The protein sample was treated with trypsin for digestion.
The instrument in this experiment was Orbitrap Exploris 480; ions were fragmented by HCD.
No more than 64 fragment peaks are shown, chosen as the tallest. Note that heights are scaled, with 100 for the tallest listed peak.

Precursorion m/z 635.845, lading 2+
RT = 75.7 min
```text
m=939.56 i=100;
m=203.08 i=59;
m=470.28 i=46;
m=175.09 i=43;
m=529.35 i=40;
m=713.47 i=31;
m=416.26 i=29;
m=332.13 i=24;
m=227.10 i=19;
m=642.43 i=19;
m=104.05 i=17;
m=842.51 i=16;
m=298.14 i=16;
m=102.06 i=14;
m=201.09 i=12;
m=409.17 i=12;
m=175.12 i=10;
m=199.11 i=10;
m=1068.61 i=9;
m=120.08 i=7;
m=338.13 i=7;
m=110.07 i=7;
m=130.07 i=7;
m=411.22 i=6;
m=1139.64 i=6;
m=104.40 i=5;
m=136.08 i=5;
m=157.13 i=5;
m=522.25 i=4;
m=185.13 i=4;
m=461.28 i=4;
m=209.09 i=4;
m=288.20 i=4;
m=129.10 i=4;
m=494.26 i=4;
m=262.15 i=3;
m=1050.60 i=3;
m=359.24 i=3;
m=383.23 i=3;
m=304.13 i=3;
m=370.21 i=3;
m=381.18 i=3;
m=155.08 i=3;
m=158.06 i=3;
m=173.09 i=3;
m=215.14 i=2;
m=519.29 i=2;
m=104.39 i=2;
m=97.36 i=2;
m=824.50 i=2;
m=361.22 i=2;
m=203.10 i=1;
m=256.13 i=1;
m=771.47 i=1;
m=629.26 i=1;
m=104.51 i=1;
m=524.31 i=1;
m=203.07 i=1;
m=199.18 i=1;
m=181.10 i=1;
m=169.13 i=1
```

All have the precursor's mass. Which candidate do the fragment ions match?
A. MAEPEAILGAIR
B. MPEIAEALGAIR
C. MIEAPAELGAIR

A, namely MAEPEAILGAIR. Match counts for b and y ions: 15 for A, 6 for B and 6 for C.

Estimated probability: 0.99
Ion assignments:
939.56 → y9+
203.08 → b2+
470.28 → y9++
175.09 → a2+
529.35 → y5+
713.47 → y7+
416.26 → y4+
332.13 → b3+
227.10 → int EP
642.43 → y6+
104.05 → M immonium
842.51 → y8+
298.14 → int AEP
102.06 → E immonium
201.09 → int AE
175.12 → y1+
199.11 → int EP-CO
1068.61 → y10+
411.22 → int PEAI
1139.64 → y11+
157.13 → int AI-CO
185.13 → int AI
461.28 → y9-H2O++
209.09 → int EP-H2O
288.20 → y2+
1050.60 → y10-H2O+
359.24 → y3+
304.13 → a3+
173.09 → int AE-CO
824.50 → y8-H2O+
629.26 → b6+
524.31 → int PEAIL